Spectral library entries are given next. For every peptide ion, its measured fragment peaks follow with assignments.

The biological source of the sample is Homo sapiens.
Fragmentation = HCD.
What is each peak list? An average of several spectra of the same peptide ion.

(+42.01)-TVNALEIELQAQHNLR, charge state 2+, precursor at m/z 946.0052
116.071 9 a(1)
133.043 2
157.134 2
158.093 8 y(1)-17
169.134 3
175.119 11 y(1)
186.088 14 int NA
197.129 35
214.119 2 int VN
214.155 5 int LQ-28
215.139 18 a(2)
225.124 41 b(2)-18
242.150 2 int LQ
243.135 17 b(2)
271.178 2 y(2)-17
272.172 7
276.101 5
288.204 8 y(2)
299.172 9 int NAL
313.151 7
314.172 4 int ALE
317.091 2
339.167 71 b(3)-18
357.178 14 b(3)
372.177 2 int EIE
382.208 9
402.247 13 y(3)
410.204 100 b(4)-18
426.236 2
428.183 2
428.215 44 b(4)
478.266 8
485.262 2 int LEIE
491.277 2
495.293 5
506.263 4
523.289 34 b(5)-18
539.307 22 y(4)
541.299 12 b(5)
611.342 2 y(10)^2
611.840 6
635.305 2
641.750 5
651.342 2
652.331 33 b(6)-18
657.314 8
667.364 18 y(5)
670.343 13 b(6)
675.861 2 y(11)^2
676.361 6
691.284 4
728.352 5
732.406 2 y(12)^2
732.905 7
738.402 30 y(6)
765.418 9 b(7)-18
768.422 7
783.427 2 b(7)
784.432 4
825.445 11
825.945 12
838.341 2
849.439 4 y(7)-17
850.441 6 b(15)-17^2
866.460 32 y(7)
894.462 2 b(8)-18
895.465 7
902.401 6
908.387 2
917.398 10
919.987 2
926.412 10
928.992 4
929.490 6
937.503 31 prec-17^2
963.523 2
975.411 2
979.543 28 y(8)
980.547 43
1090.582 2 y(9)-18
1091.572 4
1092.567 5
1108.585 33 y(9)
1109.591 66
1187.498 6
1204.642 2 y(10)-17
1205.652 4
1221.670 27 y(10)
1222.675 56
1258.531 2
1332.696 2 y(11)-18
1333.693 8 y(11)-17
1350.709 20 y(11)
1351.717 58
1446.771 2 y(12)-17
1460.629 2
1463.805 6 y(12)
1464.802 19
1536.848 2
1649.886 6
Match confidence: confident, 99%

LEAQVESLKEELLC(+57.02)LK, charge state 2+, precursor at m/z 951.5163
101.071 6 imm. Q
129.102 15 y(1)-18
130.087 9 y(1)-17
133.043 9 imm. C(cam)
147.113 23 y(1)
183.077 9
183.113 3
200.103 31 int AQ
200.139 5 int QV-28
215.139 35 a(2)
228.134 4 int QV
229.119 5 int VE
242.187 6 y(2)-18
243.134 100 b(2)
246.128 10 int LC(+57.02)-28
260.197 36 y(2)
274.122 8 int LC(+57.02)
299.172 13 int AQV
311.135 13 int EAQ-18
314.171 38 b(3)
329.146 17 int EAQ
331.198 26
339.130 4
342.203 4
357.141 6
357.177 4 int QVE
372.177 6 int EEL
382.209 4
387.207 5 int LLC(+57.02)
400.219 4
410.204 5
411.188 4
414.235 11 a(4)
420.228 67 y(3)
425.239 4
428.214 17 int EAQV
442.230 51 b(4)
453.235 4
496.277 12
500.271 5 int LKEE
513.304 16 a(5)
524.271 6 b(5)-17
533.312 30 y(4)
541.299 24 b(5)
557.257 5
610.317 5
613.356 12
616.851 4 y(10)^2
628.824 5 b(11)^2
646.397 22 y(5)
670.341 13 b(6)
672.365 4 y(11)-18^2
681.372 7 y(11)^2
685.365 6 b(12)^2
700.390 4
726.445 4
730.906 14 y(12)^2
731.409 15 y(12)^2 isotope
739.360 6 b(7)-18
742.408 4
757.370 8 b(7)
773.389 8
775.440 18 y(6)
785.930 9 y(13)-18^2
786.426 16 y(13)-17^2
794.935 17 y(13)^2
812.934 4
813.468 6
821.952 4
829.433 5
830.453 60 y(14)^2
852.449 7 b(8)-18
870.458 10 b(8)
886.471 18 y(7)-18
894.976 16 y(15)^2
895.477 20 y(15)^2 isotope
904.482 38 y(7)
928.500 3
934.007 4
942.513 18 prec-18^2
973.504 6
1014.513 3
1032.576 44 y(8)
1041.586 5
1086.588 3
1102.545 4
1127.595 8 b(10)
1145.662 20 y(9)
1215.623 4
1216.632 4
1232.693 43 y(10)
1240.678 5
1256.637 10 b(11)
1343.728 9 y(11)-18
1361.736 54 y(11)
1369.724 8 b(12)
1460.804 27 y(12)
1482.811 5 b(13)
1483.808 6 b(13) isotope
1660.910 4
Match confidence: confident, 99%

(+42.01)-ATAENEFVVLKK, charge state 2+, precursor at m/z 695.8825
102.055 6 imm. E
120.081 10 imm. F
129.102 43 y(1)-18
130.087 14 y(1)-17
133.043 12
136.076 7
141.103 10
145.098 18 int TA-28
147.113 30 y(1)
153.066 6
155.082 13 int TA-18
159.113 6
169.098 52
171.113 6
173.092 31 int TA
175.119 26
179.049 6
179.082 33
187.108 67 a(2)
197.092 100 b(2)-18
197.129 6
201.087 18 int AE
215.103 56 b(2)
215.140 10
216.097 8 int EN-28
226.083 7 int EN-18
226.119 13
240.135 7
242.187 21 int LK
244.093 16 int EN
250.119 35
268.130 68 b(3)-18
275.208 46 y(2)
286.141 8 b(3)
288.203 5
299.208 11
302.135 9 int TAE
315.131 10 int AEN
322.188 6
346.213 7 int FVV
387.188 6 a(4)
388.293 45 y(3)
391.162 16 int NEF
397.173 7 b(4)-18
412.292 13
415.184 18 b(4)
416.181 6 int TAEN
419.123 10
430.241 5
444.173 7 int AENE
487.361 49 y(4)
488.796 9 y(8)^2
490.231 14 int NEFV
511.217 6 b(5)-18
511.360 12
529.227 5 b(5)
544.315 9 y(9)-18^2
553.318 7 y(9)^2
553.819 7 y(9)^2 isotope
586.430 25 y(5)
588.837 28 y(10)^2
591.243 6
601.333 7
610.432 7
619.272 5
630.849 8 y(11)-17^2
635.347 5
639.361 24 y(11)^2
640.260 12 b(6)-18
641.249 7 b(6)-17
658.270 33 b(6)
661.310 6
672.850 6
673.286 6
677.879 12
678.370 20
686.880 45 prec-18^2
690.313 7
692.321 9
702.384 6
733.499 45 y(6)
757.500 8
787.329 5 b(7)-18
788.316 8 b(7)-17
789.380 9
805.338 16 b(7)
862.542 31 y(7)
904.411 13 b(8)
924.951 6
959.562 9 y(8)-17
976.585 71 y(8)
1000.586 6
1024.500 5
1087.611 9 y(9)-18
1088.607 11 y(9)-17
1105.628 51 y(9)
1158.654 6 y(10)-18
1159.640 12 y(10)-17
1176.665 91 y(10)
1277.715 12 y(11)
Match confidence: confident, 99%

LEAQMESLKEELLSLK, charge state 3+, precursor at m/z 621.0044
101.071 3 imm. Q
102.055 6 imm. E
129.102 12 y(1)-18
130.086 5 y(1)-17
147.113 14 y(1)
152.107 1
155.081 2
170.118 1
173.092 2 int EA-28
173.129 3 int SL-28
183.077 8 int EA-18
197.129 6
200.103 18 int AQ
201.087 1 int EA
201.124 1 int SL
215.139 82 a(2)
242.187 2 y(2)-18
243.080 1 int ME-18
243.134 57 b(2)
260.106 1 int QM
260.197 10 y(2)
261.090 4 int ME
311.135 6 int EAQ-18
314.172 5 b(3)
329.146 6 int EAQ
329.219 1 y(3)-18
331.144 4 int AQM
331.198 1
347.229 18 y(3)
348.123 3 int MES
372.177 1 int EEL
389.149 1 int QME
442.177 2
442.230 2 b(4)
460.187 4 int EAQM
460.313 6 y(4)
480.293 3 y(8)^2
500.271 1 int LKEE
513.252 1
529.210 1
536.837 1 y(9)^2
537.336 1 y(9)^2 isotope
547.220 1
573.397 6 y(5)
580.349 6 y(10)^2
587.305 1
613.357 2
635.868 4 y(11)-18^2
642.293 2
644.872 9 y(11)^2
660.303 1
671.338 1
680.346 1
700.389 3
702.443 5 y(6)
710.393 24 y(12)^2
710.894 26 y(12)^2 isotope
756.903 2
765.417 7 y(13)-18^2
765.912 18 y(13)-17^2
771.334 1 b(7)-18
774.422 13 y(13)^2
779.908 1
780.408 1
792.423 6
800.937 5 y(14)-18^2
809.941 100 y(14)^2
813.472 5 y(7)-18
831.484 16 y(7)
856.947 2
865.458 12 y(15)-18^2
865.958 14 y(15)-18^2 isotope
874.462 34 y(15)^2
879.454 1
900.505 1
917.441 2
941.568 1 y(8)-18
959.578 14 y(8)
960.470 1
1046.482 3
1072.661 5 y(9)
1159.565 3 b(10)
1159.695 11 y(10)
1272.648 2
1273.663 2
1288.738 8 y(11)
1342.670 1
1359.675 1
1419.777 7 y(12)
Match confidence: confident, 99%